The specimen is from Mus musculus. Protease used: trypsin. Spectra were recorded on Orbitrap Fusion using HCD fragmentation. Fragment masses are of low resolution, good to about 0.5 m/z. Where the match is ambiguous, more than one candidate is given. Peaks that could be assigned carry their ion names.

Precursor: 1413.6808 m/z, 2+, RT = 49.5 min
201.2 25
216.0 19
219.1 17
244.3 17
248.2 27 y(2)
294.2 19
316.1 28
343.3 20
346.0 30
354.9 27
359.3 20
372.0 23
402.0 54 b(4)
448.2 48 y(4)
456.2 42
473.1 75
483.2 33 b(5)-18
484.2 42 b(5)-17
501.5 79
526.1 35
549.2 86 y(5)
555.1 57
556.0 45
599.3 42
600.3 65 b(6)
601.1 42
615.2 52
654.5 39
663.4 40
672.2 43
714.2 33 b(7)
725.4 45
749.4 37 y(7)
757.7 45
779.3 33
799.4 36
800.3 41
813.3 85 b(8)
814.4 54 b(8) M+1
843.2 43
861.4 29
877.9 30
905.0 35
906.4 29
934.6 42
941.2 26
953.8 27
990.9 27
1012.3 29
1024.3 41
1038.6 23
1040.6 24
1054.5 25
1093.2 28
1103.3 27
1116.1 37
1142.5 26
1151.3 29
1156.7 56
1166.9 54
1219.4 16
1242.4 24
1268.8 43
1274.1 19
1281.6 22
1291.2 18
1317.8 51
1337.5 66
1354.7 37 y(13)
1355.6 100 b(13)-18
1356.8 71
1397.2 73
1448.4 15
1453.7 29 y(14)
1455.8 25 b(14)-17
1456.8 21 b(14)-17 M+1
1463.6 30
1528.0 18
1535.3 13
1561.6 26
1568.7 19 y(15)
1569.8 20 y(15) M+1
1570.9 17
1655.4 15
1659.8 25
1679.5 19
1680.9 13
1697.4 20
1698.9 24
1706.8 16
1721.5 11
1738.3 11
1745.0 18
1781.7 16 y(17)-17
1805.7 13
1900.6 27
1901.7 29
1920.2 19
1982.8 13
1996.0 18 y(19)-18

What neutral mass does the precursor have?
Taking the proton mass 1.00728 off the m/z and then multiplying by 2 gives 2825.347 Da.

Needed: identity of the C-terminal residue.
K, that is, lysine.

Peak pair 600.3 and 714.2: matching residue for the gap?
Taking the difference yields 113.9, in agreement with asparagine (N), residue mass 114.0.

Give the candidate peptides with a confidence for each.
ASENVVNVNTTEDVSTTSTQSLTAETK [firm, 99%]